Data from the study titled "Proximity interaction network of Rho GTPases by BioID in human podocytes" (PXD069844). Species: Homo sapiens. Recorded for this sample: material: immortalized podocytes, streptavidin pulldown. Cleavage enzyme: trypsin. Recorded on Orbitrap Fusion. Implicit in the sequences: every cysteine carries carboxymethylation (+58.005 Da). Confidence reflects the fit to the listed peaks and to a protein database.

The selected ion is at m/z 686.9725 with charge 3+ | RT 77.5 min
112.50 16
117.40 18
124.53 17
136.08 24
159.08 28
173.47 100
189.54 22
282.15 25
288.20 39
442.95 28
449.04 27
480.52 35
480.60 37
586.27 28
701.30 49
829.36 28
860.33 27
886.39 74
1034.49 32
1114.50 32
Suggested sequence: AATGEEVSAEDLGGADLHCR
How sure: probable
Mass error: -0.2 ppm
Share of listed intensity explained: 31%
Backbone bonds with an ion: 5 of 19
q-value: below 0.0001
Taxon: Homo sapiens
Labelled peaks:
| m/z | ion |
|---|---|
| 586.27 | y(4) |
| 701.30 | y(5) |
| 829.36 | y(7) |
| 886.39 | y(8) |
| 1114.50 | y(10) |